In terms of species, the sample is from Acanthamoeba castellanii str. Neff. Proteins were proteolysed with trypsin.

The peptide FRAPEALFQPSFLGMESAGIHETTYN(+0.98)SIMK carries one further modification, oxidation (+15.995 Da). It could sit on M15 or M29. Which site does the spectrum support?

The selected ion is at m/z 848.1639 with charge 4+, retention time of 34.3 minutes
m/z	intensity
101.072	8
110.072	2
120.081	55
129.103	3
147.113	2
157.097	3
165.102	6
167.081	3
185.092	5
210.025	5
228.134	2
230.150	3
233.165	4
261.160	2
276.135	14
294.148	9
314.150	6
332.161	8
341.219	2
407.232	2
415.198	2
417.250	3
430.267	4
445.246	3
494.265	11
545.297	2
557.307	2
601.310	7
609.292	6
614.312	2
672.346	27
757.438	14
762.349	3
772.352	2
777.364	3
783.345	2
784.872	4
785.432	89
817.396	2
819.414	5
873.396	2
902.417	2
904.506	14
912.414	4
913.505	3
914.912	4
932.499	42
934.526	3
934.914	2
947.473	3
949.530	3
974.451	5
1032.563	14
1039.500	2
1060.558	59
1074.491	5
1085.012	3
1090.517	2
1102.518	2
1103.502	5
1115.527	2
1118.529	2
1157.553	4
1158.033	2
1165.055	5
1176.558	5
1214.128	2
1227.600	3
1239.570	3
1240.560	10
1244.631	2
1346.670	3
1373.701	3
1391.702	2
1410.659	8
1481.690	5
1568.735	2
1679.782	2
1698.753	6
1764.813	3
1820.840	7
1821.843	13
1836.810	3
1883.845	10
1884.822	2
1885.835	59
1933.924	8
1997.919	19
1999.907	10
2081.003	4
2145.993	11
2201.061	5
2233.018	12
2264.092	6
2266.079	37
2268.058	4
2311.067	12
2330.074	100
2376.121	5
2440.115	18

The fragment evidence, y2 at 294.148, y4 at 494.265 and y10 at 1240.560, agrees with M29 but not with M15. Modification site M29, peptide FRAPEALFQPSFLGMESAGIHETTYN(+0.98)SIM(+15.99)K.

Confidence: almost certain
Labelled peaks: y21 = 2330.074; b7 = 785.432; b9 = 1060.558; y17 = 1885.835; imm(F) = 120.081; b8 = 932.499; y21-CH4SO = 2266.079; b6 = 672.346; y22-H2O = 2440.115; internal FQ = 276.135; a9 = 1032.563; a7 = 757.438; a8 = 904.506; y17-CH4SO = 1821.843; y20 = 2233.018; y19 = 2145.993; y4 = 494.265; y10 = 1240.560; y2 = 294.148; internal PSF = 332.161; imm(Q) = 101.072; y12 = 1410.659; b5 = 601.310; internal PSF-H2O = 314.150; y5 = 609.292; y10-CH4SO = 1176.558; internal PS = 185.092; y9 = 1103.502; y8 = 974.451; y13 = 1481.690; y16²⁺ = 914.912; internal LF-CO = 233.165; y14²⁺ = 784.872; y4-CH4SO = 430.267; internal PSFL = 445.246; internal PS-H2O = 167.081; y16-CH4SO = 1764.813; internal PS-CO = 157.097; y1-H2O = 129.103; b11-NH3 = 1227.600; b12-H2O = 1373.701; y21³⁺ = 777.364; y2-CH4SO = 230.150; b11 = 1244.631; y5-CH4SO = 545.297; b12 = 1391.702; y6 = 772.352; y17-NH3²⁺ = 934.914; y1 = 147.113; y9-CH4SO = 1039.500; internal LF = 261.160; y7 = 873.396; y14 = 1568.735; b11-NH3²⁺ = 614.312; y3 = 407.232; y15-H2O = 1679.782; imm(H) = 110.072